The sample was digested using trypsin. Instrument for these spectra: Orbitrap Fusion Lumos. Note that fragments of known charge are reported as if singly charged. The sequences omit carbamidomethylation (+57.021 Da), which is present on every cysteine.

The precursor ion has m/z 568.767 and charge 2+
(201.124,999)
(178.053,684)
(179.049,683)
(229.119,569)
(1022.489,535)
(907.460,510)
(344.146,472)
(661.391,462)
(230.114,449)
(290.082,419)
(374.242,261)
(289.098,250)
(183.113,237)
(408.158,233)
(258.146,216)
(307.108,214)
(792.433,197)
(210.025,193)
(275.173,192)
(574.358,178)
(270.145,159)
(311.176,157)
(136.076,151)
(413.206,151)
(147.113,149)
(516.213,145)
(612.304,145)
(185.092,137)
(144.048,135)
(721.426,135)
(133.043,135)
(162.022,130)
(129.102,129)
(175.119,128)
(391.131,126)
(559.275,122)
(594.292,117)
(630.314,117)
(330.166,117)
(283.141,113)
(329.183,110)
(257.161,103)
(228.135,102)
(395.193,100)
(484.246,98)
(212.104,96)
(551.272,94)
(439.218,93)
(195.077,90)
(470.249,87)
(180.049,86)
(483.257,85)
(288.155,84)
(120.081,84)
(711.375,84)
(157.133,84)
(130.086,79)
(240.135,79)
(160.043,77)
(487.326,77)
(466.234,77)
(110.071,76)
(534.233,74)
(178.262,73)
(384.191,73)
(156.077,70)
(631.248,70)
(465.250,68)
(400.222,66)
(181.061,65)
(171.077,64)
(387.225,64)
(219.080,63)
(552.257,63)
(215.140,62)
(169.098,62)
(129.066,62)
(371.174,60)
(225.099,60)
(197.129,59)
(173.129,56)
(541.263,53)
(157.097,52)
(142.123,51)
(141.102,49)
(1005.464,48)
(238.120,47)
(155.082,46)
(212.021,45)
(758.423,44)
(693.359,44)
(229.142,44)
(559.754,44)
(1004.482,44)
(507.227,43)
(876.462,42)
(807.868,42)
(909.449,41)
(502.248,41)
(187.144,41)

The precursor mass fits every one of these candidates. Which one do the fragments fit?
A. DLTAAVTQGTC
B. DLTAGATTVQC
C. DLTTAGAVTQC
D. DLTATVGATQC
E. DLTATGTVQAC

DLTTAGAVTQC, choice C. Per candidate, the matched b and y ions number 3 for A, 6 for B, 9 for C, 6 for D and 5 for E.

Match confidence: firm
Peaks accounted for:
  133.043 imm. C(cam)
  179.049 y1
  201.124 a2
  212.104 internal TAG-H2O
  228.135 internal GAV
  229.119 b2
  230.114 internal TAG
  289.098 y2-H2O
  290.082 y2-NH3
  307.108 y2
  329.183 internal VTQ
  330.166 b3
  387.225 internal LTTA
  391.131 y3-NH3
  400.222 internal AVTQ
  408.158 y3
  413.206 b4-H2O
  484.246 b5-H2O
  502.248 b5
  507.227 y4
  541.263 b6-H2O
  559.275 b6
  559.754 precursor-H2O²⁺
  612.304 b7-H2O
  630.314 b7
  711.375 b8-H2O
  1004.482 y10-NH3